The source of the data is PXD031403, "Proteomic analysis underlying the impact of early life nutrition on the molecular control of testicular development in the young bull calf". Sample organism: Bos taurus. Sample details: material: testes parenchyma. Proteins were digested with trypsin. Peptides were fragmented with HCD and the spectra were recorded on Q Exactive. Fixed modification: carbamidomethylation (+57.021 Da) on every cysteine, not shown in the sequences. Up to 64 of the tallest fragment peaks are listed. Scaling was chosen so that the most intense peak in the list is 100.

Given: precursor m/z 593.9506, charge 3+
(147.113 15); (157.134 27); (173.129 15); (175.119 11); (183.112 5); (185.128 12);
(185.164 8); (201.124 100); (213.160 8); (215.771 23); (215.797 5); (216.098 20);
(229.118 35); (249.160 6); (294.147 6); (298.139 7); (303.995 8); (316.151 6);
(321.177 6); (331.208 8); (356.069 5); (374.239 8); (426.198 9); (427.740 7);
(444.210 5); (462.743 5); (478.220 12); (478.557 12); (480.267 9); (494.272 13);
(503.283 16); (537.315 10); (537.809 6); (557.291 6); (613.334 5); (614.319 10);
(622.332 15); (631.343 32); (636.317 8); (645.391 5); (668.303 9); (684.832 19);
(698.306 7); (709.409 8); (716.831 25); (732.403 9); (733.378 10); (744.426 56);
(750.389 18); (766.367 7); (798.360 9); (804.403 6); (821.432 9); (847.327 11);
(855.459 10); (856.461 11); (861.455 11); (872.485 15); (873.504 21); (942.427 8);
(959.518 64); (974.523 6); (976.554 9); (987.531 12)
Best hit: AIYPFDGHNEGTLAM[Oxidation]K 90%
Elemental formula: C79H118N20O25S | Precursor error: +0.1 ppm | Cleavages seen: 5 of 15 | Stretches of unproven order: A1-I2, F5-A14
Peak labels:
(147.113 15) [y1]; (157.134 27) [a2]; (173.129 15) [?]; (175.119 11) [?]; (183.112 5) [?]; (185.128 12) [b2];
(185.164 8) [?]; (201.124 100) [?]; (213.160 8) [?]; (215.771 23) [?]; (215.797 5) [?]; (216.098 20) [?];
(229.118 35) [?]; (249.160 6) [?]; (294.147 6) [y2]; (298.139 7) [?]; (303.995 8) [?]; (316.151 6) [?];
(321.177 6) [?]; (331.208 8) [?]; (356.069 5) [?]; (374.239 8) [?]; (426.198 9) [?]; (427.740 7) [?];
(444.210 5) [?]; (462.743 5) [?]; (478.220 12) [y13+++]; (478.557 12) [y13+++ iso1]; (480.267 9) [?]; (494.272 13) [?];
(503.283 16) [?]; (537.315 10) [?]; (537.809 6) [?]; (557.291 6) [?]; (613.334 5) [?]; (614.319 10) [?];
(622.332 15) [?]; (631.343 32) [?]; (636.317 8) [?]; (645.391 5) [?]; (668.303 9) [y12++]; (684.832 19) [y13-CH4SO++];
(698.306 7) [?]; (709.409 8) [?]; (716.831 25) [y13++]; (732.403 9) [?]; (733.378 10) [?]; (744.426 56) [?];
(750.389 18) [?]; (766.367 7) [y14-CH4SO++]; (798.360 9) [y14++]; (804.403 6) [?]; (821.432 9) [?]; (847.327 11) [?];
(855.459 10) [?]; (856.461 11) [?]; (861.455 11) [?]; (872.485 15) [?]; (873.504 21) [?]; (942.427 8) [?];
(959.518 64) [?]; (974.523 6) [?]; (976.554 9) [?]; (987.531 12) [?]
Likely interfering peptide: DLSQLQENLK, charge 2, m/z 594.32; its peaks: 229.118 b2, 316.151 b3, 374.239 y3, 444.210 b4, 503.283 y4, 557.291 b5, 631.343 y5, 744.426 y6, 872.485 y7, 959.518 y8